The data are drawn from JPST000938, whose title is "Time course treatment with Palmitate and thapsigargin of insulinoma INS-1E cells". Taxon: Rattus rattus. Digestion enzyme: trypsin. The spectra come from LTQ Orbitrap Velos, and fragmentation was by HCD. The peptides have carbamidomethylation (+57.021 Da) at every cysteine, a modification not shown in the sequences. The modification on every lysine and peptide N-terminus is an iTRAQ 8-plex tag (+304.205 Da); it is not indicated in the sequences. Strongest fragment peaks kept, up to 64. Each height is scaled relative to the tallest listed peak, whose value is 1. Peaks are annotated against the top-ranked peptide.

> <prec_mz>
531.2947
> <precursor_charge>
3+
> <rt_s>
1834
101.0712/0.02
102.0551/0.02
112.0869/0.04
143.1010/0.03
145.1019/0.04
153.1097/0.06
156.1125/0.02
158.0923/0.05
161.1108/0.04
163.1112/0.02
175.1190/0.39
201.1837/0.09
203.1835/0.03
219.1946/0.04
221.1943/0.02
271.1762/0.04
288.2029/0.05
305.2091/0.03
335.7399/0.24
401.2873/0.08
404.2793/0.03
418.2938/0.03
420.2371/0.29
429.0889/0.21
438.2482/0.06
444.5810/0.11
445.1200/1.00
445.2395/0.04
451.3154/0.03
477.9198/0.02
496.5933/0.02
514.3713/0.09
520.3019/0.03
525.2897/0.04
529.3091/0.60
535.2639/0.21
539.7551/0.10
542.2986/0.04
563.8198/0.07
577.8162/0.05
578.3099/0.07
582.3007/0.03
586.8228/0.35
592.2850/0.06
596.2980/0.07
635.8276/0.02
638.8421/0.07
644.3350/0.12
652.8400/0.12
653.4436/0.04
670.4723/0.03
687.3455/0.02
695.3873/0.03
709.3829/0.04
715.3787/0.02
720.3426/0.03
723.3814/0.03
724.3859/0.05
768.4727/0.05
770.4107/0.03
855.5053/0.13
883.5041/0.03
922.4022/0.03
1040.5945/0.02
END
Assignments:
175.12: y1
288.20: y2
401.29: y3
514.37: y4
670.47: y5
335.74: y5²⁺
529.31: y9²⁺
586.82: y10²⁺
420.24: b1
535.26: b2
592.29: b3
720.34: b4
922.40: b6
539.76: b7²⁺
596.30: b8²⁺
652.84: b9²⁺
709.38: b10²⁺
158.09: y1-NH3
271.18: y2-NH3
653.44: y5-NH3
768.47: y6-NH3
855.51: y7-NH3
520.30: y9-H2O²⁺
577.82: y10-H2O²⁺
578.31: y10-NH3²⁺
525.29: parent-H2O³⁺
101.07: imm. Q
112.09: imm. R-NH3
305.21: cleaved tag
Proposed peptide: DN[Deamidated]GQSDRLLIR, probability 0.99
Modified residues: deamidation on N2
Molecular formula: C59[13C]7H114N21[15N]O23
Precursor error: -0.6 ppm
Bond coverage: 9 of 10
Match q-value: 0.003